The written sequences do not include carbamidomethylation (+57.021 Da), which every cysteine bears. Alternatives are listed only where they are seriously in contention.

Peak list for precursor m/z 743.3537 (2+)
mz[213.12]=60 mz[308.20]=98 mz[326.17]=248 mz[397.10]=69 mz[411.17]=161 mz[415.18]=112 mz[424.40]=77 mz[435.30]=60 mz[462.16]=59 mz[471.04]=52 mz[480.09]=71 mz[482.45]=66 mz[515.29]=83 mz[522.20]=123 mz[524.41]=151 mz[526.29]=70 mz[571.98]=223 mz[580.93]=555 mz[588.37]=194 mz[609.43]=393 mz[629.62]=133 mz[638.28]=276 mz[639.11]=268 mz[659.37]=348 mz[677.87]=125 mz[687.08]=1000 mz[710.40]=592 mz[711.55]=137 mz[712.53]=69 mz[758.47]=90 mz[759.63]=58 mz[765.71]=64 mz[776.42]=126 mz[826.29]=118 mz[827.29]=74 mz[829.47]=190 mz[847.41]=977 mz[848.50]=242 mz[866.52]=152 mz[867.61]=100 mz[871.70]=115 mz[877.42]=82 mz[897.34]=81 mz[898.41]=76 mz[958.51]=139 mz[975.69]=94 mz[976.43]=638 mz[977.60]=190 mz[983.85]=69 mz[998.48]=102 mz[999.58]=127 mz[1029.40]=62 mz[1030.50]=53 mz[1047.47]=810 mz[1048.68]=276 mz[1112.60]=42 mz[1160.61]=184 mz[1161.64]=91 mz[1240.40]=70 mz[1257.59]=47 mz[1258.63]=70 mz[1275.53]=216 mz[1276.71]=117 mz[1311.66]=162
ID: LPDIAEHTSSMER
Probability: 99%
Other possibilities: none found
Modifications: none; Chemical formula: C61H100N18O23S; Calculated monoisotopic mass: 1484.6929 Da; Mass error: -0.1 ppm; Matched intensity: 74%; Backbone bonds with an ion: 11 of 12; Protein match: Ribonuclease R (rnr, O32231); Location: 593-605; Organism: Bacillus subtilis; Order not shown by the fragments: M11-E12
Ion assignments:
y12++: 687.08
y7: 847.41
y9: 1047.47
y8: 976.43
y6: 710.40
y10++: 580.93
y5: 609.43
y11++: 638.28
b3: 326.17
y7 isotope: 848.50
y10-H2O++: 571.98
y11: 1275.53
y8 isotope: 977.60
y7-H2O: 829.47
y10: 1160.61
b12: 1311.66
y9++: 524.41
y8-H2O: 958.51
y6 isotope: 711.55
b7: 776.42
y12-H2O++: 677.87
y4: 522.20
y11 isotope: 1276.71
y7-H2O++: 415.18
b3-H2O: 308.20
y10 isotope: 1161.64
b7-H2O: 758.47
y9-H2O++: 515.29
b8: 877.42
y7++: 424.40
y11-NH3: 1258.63
b10++: 526.29
a5: 482.45
y9-H2O: 1029.40
y3: 435.30
b7-H2O isotope: 759.63
y11-H2O: 1257.59

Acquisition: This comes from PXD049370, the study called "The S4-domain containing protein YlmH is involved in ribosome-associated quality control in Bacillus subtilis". Sample organism: Bacillus subtilis subsp. subtilis str. 168. Conditions of this sample: strain: 168; material: cells; medium: LB; extract: anti-FLAG affinity pull-down, in-gel tryptic digest. The digestion used trypsin. The instrument was Q Exactive Plus. Fragment masses are of low resolution, good to about 0.5 m/z.